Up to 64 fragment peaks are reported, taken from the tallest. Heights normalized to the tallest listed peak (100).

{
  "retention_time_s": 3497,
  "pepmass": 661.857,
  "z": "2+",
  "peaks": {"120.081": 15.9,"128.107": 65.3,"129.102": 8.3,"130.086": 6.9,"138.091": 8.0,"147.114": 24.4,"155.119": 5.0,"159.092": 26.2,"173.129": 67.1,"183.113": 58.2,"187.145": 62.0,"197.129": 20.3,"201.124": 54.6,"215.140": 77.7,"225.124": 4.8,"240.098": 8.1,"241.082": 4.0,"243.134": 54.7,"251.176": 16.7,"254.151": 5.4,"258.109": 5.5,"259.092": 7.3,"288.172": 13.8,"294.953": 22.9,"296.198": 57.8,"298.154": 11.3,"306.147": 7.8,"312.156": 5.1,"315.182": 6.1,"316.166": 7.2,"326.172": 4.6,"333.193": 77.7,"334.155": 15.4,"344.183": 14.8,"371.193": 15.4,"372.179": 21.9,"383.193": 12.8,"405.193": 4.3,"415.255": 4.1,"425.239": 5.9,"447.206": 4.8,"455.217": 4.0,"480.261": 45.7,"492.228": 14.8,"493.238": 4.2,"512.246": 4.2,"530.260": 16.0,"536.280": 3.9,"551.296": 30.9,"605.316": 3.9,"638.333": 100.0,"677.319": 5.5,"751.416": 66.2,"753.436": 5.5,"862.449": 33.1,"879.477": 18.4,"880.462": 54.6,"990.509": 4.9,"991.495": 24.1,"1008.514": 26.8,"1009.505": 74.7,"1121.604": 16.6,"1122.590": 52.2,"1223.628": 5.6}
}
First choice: VTLEQ(+0.98)ISAFWK
Match confidence: 95%
Competing matches: VTLEQISAFWK isolated at M+1 - 5%
Modified residues: deamidation on Q5 | Elemental formula: C63H95N13O18 | Calculated monoisotopic mass: 1321.6918 Da | Cleavages seen: 10 of 10
Peak labels (best match): 638.333 [y5], 215.140 [int TL], 333.193 [y2], 1009.505 [y8], 173.129 [a2], 751.416 [y6], 187.145 [int TL-CO], 183.113 [b2-H2O], 296.198 [b3-H2O], 243.134 [int LE], 201.124 [b2], 880.462 [y7], 1122.590 [y9], 480.261 [y3], 862.449 [y7-H2O], 551.296 [y4], 159.092 [imm W], 147.114 [y1], 991.495 [y8-H2O], 372.179 [int LEQ(+0.98)], 197.129 [int TL-H2O], 120.081 [imm F], 334.155 [int FW], 344.183 [int TLE], 492.228 [int SAFW], 129.102 [y1-H2O], 306.147 [int SAF], 259.092 [int EQ(+0.98)], 316.166 [y2-NH3], 130.086 [y1-NH3], 315.182 [y2-H2O], 425.239 [b4-H2O], 1223.628 [y10], 990.509 [b9], 225.124 [int LE-H2O], 326.172 [int TLE-H2O], 405.193 [int AFW], 241.082 [int EQ(+0.98)-H2O]

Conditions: The sample material stems from Homo sapiens. Enzymatic digestion was performed using trypsin. Fragmentation used: HCD.